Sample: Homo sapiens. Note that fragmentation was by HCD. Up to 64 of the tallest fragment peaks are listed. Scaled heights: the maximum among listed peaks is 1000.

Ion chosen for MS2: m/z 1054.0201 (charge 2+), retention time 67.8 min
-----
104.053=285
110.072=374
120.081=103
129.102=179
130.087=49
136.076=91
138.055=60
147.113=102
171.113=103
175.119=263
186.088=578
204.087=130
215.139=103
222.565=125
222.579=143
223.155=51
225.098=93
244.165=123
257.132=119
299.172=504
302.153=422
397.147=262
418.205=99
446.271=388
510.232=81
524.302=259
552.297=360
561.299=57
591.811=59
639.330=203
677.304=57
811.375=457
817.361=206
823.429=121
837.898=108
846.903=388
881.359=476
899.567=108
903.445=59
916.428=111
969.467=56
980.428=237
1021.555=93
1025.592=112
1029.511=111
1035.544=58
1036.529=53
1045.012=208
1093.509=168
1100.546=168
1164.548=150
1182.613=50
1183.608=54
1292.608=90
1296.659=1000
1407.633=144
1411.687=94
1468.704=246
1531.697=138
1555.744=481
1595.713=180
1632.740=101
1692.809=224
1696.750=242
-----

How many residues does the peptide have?
19 residues.

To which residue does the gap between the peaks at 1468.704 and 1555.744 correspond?
Measured gap 87.040 versus residue mass 87.032: a match to serine (S).

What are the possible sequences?
* GLMIHSGDPVNYYVDTAVR: 99%

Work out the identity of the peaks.
Imm-M (104.053) | Imm-H (110.072) | Imm-Y (136.076) | b2+ (171.113) | y1+ (175.119) | internal HS (225.098) | b3+ (302.153) | internal HSGD (397.147) | y4+ (446.271) | a5+ (524.302) | b5+ (552.297) | y5+ (561.299) | b6+ (639.330) | b8+ (811.375) | y7+ (823.429) | y15-H2O++ (837.898) | y15++ (846.903) | y16++ (903.445) | y8-NH3+ (969.467) | p-H2O++ (1045.012) | y9+ (1100.546) | y11+ (1296.659) | y12+ (1411.687) | y13+ (1468.704) | y14+ (1555.744) | y15+ (1692.809)

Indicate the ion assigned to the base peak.
m/z 1296.659 represents y11+, namely the last 11 residues (PVNYYVDTAVR), charge 1+.